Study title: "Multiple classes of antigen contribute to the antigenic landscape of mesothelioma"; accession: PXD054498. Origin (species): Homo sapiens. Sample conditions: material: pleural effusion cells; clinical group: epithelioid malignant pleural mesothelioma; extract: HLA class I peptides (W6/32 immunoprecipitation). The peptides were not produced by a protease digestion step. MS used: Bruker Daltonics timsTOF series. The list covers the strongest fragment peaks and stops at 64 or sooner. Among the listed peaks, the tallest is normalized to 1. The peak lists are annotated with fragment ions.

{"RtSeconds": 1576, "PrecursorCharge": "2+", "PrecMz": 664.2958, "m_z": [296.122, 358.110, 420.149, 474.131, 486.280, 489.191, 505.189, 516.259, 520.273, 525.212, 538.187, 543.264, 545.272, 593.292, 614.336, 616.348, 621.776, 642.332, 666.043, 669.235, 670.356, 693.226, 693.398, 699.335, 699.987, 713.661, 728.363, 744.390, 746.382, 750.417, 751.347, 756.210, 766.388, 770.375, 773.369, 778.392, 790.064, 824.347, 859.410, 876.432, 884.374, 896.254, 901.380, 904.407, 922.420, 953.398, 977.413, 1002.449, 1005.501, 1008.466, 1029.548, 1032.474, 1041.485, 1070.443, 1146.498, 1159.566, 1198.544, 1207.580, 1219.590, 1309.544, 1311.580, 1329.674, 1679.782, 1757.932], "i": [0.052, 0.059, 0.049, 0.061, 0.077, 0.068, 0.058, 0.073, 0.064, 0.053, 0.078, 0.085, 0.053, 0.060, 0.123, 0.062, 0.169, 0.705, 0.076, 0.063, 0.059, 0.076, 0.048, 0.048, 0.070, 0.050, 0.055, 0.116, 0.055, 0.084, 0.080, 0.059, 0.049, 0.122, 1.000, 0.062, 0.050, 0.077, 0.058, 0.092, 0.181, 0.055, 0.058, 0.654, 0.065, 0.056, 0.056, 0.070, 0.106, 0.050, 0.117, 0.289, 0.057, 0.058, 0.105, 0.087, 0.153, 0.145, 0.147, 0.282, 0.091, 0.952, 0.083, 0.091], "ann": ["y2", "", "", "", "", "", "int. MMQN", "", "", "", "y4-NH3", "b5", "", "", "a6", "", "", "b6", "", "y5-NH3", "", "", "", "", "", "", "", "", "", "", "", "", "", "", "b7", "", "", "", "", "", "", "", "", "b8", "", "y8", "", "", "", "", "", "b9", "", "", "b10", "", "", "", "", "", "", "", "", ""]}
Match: RSMPAVMMQNY [confident]
Chemical formula: C55H90N16O16S3; Calculated monoisotopic mass: 1326.5883 Da; Precursor error: -8.5 ppm; Bonds covered: 7 of 10; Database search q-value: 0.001; Protein: Zinc finger protein 609 (ZNF609, O15014); Position in protein: 1245-1255; Taxon: Homo sapiens; Stretches of unproven order: R1-M3, P4-A5